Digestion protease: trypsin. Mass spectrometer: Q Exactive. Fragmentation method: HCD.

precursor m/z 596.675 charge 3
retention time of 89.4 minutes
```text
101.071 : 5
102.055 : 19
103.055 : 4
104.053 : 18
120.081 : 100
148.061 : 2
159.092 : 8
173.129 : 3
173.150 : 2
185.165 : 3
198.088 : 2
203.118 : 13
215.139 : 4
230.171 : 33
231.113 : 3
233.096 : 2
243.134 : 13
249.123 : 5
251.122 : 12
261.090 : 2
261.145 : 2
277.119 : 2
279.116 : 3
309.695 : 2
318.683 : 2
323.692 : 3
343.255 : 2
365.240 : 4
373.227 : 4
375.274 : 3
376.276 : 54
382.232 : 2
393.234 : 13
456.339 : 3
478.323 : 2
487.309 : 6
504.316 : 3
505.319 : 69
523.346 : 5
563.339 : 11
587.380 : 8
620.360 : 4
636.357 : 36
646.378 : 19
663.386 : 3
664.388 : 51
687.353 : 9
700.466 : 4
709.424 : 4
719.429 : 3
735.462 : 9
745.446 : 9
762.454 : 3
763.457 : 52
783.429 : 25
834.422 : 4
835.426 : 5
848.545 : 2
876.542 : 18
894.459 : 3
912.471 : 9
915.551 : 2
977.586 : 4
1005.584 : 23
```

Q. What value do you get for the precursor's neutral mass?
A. The calculation (m/z − 1.00728) × 3 returns 1787.003 Da.

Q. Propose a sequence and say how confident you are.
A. (tmt)-YLGTVLEFMEK(tmt)
Confidence: 0.99
Runners-up: -

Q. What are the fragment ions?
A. 376.276 = y1; 505.319 = y2; 636.357 = y3; 318.683 = y3 2+; 783.429 = y4; 912.471 = y5; 393.234 = b1; 563.339 = b3; 664.388 = b4; 763.457 = b5; 876.542 = b6; 1005.584 = b7; 487.309 = y2-H2O; 894.459 = y5-H2O; 646.378 = b4-H2O; 745.446 = b5-H2O; 365.240 = a1; 478.323 = a2; 735.462 = a5; 848.545 = a6; 977.586 = a7; 215.139 = internal LE-CO; 233.096 = internal ME-CO; 243.134 = internal LE; 249.123 = internal EF-CO; 251.122 = internal FM-CO; 261.090 = internal ME; 277.119 = internal EF; 279.116 = internal FM; 102.055 = immonium E; 104.053 = immonium M; 120.081 = immonium F; 230.171 = whole tag

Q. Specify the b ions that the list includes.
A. b1, b3, b4, b5, b6 and b7.

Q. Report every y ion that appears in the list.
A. y1, y2, y3, y4 and y5.